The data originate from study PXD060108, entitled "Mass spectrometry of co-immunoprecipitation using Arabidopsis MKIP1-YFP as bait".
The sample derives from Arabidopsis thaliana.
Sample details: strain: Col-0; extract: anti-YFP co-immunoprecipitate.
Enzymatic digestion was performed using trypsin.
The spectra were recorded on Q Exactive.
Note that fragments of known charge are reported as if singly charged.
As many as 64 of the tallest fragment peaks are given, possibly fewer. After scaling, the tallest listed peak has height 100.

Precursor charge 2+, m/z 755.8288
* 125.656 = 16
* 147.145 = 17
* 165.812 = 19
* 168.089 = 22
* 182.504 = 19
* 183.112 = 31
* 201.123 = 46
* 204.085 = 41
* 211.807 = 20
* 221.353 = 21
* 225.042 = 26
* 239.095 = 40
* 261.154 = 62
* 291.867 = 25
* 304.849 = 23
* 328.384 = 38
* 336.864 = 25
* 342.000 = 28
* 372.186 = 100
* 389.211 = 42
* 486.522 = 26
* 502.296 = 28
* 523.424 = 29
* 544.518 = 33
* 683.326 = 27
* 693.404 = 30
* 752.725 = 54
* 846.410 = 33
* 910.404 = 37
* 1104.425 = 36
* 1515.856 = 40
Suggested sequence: EVDEQM(ox)M(ox)NIQNK [probable, 90%]
Chemical formula: C59H99N17O25S2; Calculated mass: 1509.6439 Da; Neutral mass: 1509.643 Da; Order not shown by the fragments: E1-Q5, M6-N8, N11-K12
Peak labels: 201.123 a2, 261.154 y2, 372.186 y3-NH3, 389.211 y3, 502.296 y4, 846.410 y7-CH4SO, 910.404 y7, 1104.425 b9-H2O